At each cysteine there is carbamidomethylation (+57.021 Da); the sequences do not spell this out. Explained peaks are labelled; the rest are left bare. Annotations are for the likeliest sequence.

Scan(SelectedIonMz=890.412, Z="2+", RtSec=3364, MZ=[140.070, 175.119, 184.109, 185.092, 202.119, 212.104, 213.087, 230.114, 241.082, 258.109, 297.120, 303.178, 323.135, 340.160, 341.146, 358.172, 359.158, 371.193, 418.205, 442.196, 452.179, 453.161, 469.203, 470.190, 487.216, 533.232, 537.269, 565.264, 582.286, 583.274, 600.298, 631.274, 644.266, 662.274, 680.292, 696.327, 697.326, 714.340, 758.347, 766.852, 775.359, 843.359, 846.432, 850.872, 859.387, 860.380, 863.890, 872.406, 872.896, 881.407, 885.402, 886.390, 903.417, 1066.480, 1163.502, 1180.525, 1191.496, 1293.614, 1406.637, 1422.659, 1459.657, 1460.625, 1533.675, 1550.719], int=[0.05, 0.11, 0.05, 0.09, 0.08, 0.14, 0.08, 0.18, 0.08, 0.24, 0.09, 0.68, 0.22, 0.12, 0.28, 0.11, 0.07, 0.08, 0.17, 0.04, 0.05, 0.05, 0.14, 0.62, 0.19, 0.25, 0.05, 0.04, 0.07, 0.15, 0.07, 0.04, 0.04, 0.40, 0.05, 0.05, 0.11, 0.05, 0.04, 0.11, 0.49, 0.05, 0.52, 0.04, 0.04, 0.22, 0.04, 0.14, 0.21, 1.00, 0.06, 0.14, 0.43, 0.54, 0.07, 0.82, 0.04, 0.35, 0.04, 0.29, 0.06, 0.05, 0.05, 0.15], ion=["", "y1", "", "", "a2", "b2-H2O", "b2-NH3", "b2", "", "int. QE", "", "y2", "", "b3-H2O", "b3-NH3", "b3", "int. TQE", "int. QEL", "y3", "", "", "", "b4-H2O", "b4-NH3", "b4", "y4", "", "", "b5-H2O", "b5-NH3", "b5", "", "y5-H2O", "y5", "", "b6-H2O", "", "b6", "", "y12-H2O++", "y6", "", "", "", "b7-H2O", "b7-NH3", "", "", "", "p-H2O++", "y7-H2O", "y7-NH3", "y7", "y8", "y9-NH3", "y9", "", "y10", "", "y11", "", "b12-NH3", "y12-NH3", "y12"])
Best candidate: QTQELNYQLEDDQR (confident)
Elemental formula: C73H114N22O30
Explained intensity: 81%
From protein: Ifa-1 (WBGene00093410, A0A2A6D1W1)
Neutral mass: 1778.809 Da

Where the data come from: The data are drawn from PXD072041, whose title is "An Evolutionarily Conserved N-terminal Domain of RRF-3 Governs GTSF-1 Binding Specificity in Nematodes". The study covers Caenorhabditis briggsae and Pristionchus pacificus. The sample: material: whole animals (gravid adults); genotype: wild type; treatment: IgG control (rabbit IgG); time: adult; extract: immunoprecipitation. Digestion: trypsin. Instrument: Q Exactive Plus, HCD.